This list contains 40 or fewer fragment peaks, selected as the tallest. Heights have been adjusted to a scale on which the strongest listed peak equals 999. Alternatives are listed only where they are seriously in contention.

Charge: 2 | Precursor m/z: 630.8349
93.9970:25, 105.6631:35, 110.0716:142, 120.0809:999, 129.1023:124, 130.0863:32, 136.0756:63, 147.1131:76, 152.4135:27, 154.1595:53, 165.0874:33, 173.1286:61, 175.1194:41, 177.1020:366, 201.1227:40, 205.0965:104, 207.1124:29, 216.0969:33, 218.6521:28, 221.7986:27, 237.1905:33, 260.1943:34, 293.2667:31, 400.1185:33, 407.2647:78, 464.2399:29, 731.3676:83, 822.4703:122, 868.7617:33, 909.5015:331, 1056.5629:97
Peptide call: GFFSSNTLFLK (prob. 0.99)
Modified residues: none
Molecular formula: C61H89N13O16
Calculated monoisotopic mass: 1259.6550 Da
Error: +0.2 ppm
Intensity explained: 74%
Bonds covered: 6 of 10
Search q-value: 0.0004
Neutral mass: 1259.655 Da
Fragment annotation:
93.9970:25 "?", 105.6631:35 "?", 110.0716:142 "?", 120.0809:999 "immonium F", 129.1023:124 "y1-H2O", 130.0863:32 "y1-NH3", 136.0756:63 "?", 147.1131:76 "y1", 152.4135:27 "?", 154.1595:53 "?", 165.0874:33 "?", 173.1286:61 "?", 175.1194:41 "?", 177.1020:366 "a2", 201.1227:40 "?", 205.0965:104 "b2", 207.1124:29 "?", 216.0969:33 "int NT", 218.6521:28 "?", 221.7986:27 "?", 237.1905:33 "?", 260.1943:34 "y2", 293.2667:31 "?", 400.1185:33 "?", 407.2647:78 "y3", 464.2399:29 "?", 731.3676:83 "?", 822.4703:122 "y7", 868.7617:33 "?", 909.5015:331 "y8", 1056.5629:97 "y9"

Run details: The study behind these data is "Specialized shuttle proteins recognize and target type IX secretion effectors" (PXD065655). The sample was taken from Flavobacterium johnsoniae. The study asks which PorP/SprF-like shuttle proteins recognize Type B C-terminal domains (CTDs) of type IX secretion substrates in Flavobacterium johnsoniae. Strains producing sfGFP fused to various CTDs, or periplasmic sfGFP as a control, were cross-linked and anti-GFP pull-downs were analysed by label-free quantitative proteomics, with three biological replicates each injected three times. Experimental condition: strain: CJ1827 (streptomycin-resistant derivative of ATCC 17061); material: cell lysate; medium: Casitone Yeast Extract (CYE); extract: anti-GFP co-immunoprecipitation after DSSO cross-linking. enzyme=trypsin. The peptides were measured on Q Exactive Plus. Processing: isotope clusters collapsed and converted to charge 1; other peaks left as measured.